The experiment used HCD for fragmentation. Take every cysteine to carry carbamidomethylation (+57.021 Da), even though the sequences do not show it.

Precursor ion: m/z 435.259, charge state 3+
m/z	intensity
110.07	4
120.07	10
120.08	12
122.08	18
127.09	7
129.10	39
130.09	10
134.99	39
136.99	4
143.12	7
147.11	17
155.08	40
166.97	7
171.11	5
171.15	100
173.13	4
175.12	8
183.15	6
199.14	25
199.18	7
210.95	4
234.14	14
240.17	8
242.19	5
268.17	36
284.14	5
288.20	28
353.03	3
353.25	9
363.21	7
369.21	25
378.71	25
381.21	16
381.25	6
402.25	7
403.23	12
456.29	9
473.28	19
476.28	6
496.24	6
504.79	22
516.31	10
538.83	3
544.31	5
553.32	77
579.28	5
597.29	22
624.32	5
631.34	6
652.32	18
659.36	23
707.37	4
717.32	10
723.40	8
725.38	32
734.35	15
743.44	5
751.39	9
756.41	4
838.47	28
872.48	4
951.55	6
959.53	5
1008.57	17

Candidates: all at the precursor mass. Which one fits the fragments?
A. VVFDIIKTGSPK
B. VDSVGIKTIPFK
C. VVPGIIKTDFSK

C, peptide VVPGIIKTDFSK. Matches (b and y ions) = 3 for A, 1 for B and 13 for C.

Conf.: 0.99
Fragment ions: 171.15 a2; 553.32 y10++; 155.08 internal PG; 129.10 y1-H2O; 268.17 internal PGI; 725.38 y6; 838.47 y7; 199.14 b2; 369.21 y10+++; 597.29 y5; 504.79 y9++; 1008.57 y9; 147.11 y1; 381.21 y3; 234.14 y2; 120.08 imm(F); 130.09 y1-NH3; 143.12 internal GI-CO; 127.09 internal PG-CO; 381.25 internal PGII; 496.24 y4; 951.55 y8; 476.28 y8++; 579.28 y5-H2O; 544.31 y10-H2O++; 242.19 internal IK; 171.11 internal GI; 707.37 y6-H2O